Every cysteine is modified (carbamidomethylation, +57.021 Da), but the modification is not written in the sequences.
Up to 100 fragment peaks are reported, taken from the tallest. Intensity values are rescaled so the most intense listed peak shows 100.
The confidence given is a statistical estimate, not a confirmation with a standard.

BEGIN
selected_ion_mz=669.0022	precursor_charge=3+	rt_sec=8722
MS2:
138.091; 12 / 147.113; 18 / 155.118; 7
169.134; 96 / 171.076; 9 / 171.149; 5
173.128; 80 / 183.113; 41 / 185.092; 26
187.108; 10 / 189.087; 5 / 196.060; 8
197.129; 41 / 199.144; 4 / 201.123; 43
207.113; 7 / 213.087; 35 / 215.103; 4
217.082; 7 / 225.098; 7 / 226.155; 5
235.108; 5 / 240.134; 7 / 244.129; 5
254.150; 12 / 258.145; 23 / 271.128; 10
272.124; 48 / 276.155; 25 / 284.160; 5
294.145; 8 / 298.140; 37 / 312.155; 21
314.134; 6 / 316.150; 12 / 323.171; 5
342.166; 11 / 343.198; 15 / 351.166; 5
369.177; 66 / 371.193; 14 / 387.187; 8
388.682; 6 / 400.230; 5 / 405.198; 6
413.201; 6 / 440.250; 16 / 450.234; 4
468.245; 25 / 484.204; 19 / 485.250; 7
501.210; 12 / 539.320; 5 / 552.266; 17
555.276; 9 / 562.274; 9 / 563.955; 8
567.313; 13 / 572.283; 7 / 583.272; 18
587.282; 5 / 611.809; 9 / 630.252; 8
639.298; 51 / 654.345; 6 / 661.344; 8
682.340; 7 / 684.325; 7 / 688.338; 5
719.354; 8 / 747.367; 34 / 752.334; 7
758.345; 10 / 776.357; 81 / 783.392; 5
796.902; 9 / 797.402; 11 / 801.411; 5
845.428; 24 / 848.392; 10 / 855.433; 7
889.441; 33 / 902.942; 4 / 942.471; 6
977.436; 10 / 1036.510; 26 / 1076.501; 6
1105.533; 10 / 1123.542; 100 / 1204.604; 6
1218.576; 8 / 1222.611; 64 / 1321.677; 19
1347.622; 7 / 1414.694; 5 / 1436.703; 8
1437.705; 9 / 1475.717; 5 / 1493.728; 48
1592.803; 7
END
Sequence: VTDPVGDVVSFIHSFEEK, probability 99%
PTMs: none
Mass error: +0.4 ppm
Share of listed intensity explained: 82%
Bond coverage: 16 of 17
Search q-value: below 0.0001
Protein: FAS-associated factor 2 (faf2, A0A8C4HVV3)
Fragment ions: 1123.542 = y9, 169.134 = PV-CO internal, 776.357 = y6, 173.128 = a2, 369.177 = DPVG internal, 1222.611 = y10, 639.298 = y5, 1493.728 = y13, 272.124 = VGD internal, 201.123 = b2, 197.129 = PV internal, 183.113 = b2-H2O, 298.140 = b3-H2O, 213.087 = DP internal, 747.367 = y13²⁺, 889.441 = y7, 185.092 = DP-CO internal, 1036.510 = y8, 468.245 = PVGDV internal, 276.155 = y2, 845.428 = y15²⁺, 258.145 = y2-H2O, 312.155 = DPV internal, 1321.677 = y11, 147.113 = y1, 552.266 = y4, 371.193 = VGDV internal, 567.313 = PVGDVV internal, 316.150 = b3, 501.210 = HSFE internal, 254.150 = PVG internal, 797.402 = y14²⁺ isotope, 758.345 = y6-H2O, 1105.533 = y9-H2O, 187.108 = VS internal, 562.274 = y9²⁺, 1437.705 = y12 isotope, 796.902 = y14²⁺, 611.809 = y10²⁺, 1436.703 = y12, 661.344 = y11²⁺, 387.187 = y3-H2O, 563.955 = y15³⁺, 217.082 = TD internal, 1592.803 = y14, 485.250 = SFIH internal, 207.113 = SF-CO internal, 225.098 = HS internal, 684.325 = b7, 314.134 = TDP internal, 1204.604 = y10-H2O, 388.682 = y6²⁺, 413.201 = b4, 405.198 = y3, 189.087 = TD-CO internal, 783.392 = b8, 235.108 = SF internal, 1475.717 = y13-H2O, 171.149 = VV-CO internal, 902.942 = y16²⁺, 199.144 = VV internal, 215.103 = DV internal

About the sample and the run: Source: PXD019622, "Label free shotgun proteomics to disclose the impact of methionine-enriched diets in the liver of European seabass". Origin (species): Dicentrarchus labrax. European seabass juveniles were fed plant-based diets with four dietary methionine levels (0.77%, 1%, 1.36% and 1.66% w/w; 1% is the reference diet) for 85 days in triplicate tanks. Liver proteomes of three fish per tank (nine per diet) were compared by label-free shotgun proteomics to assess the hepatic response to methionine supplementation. Recorded for this sample: material: liver; time: 85 days of feeding. The proteins were cleaved with trypsin. Instrument of acquisition: Q Exactive.